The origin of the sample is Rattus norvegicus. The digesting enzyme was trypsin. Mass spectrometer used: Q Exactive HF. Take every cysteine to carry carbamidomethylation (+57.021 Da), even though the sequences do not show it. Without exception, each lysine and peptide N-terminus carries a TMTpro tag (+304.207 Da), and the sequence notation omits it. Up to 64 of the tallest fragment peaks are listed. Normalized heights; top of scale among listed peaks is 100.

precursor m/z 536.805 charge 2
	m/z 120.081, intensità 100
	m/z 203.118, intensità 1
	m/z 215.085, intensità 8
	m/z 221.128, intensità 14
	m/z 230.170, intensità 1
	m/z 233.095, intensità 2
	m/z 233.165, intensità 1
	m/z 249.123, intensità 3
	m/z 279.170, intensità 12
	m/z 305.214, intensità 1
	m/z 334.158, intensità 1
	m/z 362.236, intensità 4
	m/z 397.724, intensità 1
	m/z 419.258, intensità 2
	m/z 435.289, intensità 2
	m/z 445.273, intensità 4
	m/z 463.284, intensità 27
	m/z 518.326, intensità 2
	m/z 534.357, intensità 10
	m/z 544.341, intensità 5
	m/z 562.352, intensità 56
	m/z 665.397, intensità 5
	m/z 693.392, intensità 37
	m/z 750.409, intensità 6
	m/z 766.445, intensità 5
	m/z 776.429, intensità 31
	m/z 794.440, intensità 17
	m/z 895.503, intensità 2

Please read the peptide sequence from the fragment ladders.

The neutral mass of the precursor (m/z 536.805, 2+) is 1071.595 Da.

Start at 1.007 (a proton) and follow the b series from the N-terminus:
b1 362.236: +361.229 = G with the terminal +304.21
b2 463.284: +101.048 = T
b3 562.352: +99.068 = V
b4 693.392: +131.040 = M
b5 794.440: +101.048 = T
Whole peptide (MH+, less water) minus the last b ion: 260.15 = a gap that could be F + L/I

Sequence with mass gaps: GTVMT{260.15}.

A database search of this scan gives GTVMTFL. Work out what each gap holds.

260.15: FL, 260.152 by calculation
The peptide's calculated mass is 1071.596 Da.

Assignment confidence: 99%
Fragment ions: 120.08: immonium F, 562.35: b3, 693.39: b4, 776.43: b5-H2O, 463.28: b2, 794.44: b5, 221.13: internal TF-CO, 279.17: y2, 534.36: a3, 215.09: internal MT-H2O, 665.40: a4, 544.34: b3-H2O, 766.45: a5, 445.27: b2-H2O, 362.24: b1, 249.12: internal TF, 435.29: a2, 233.10: internal MT, 305.21: intact tag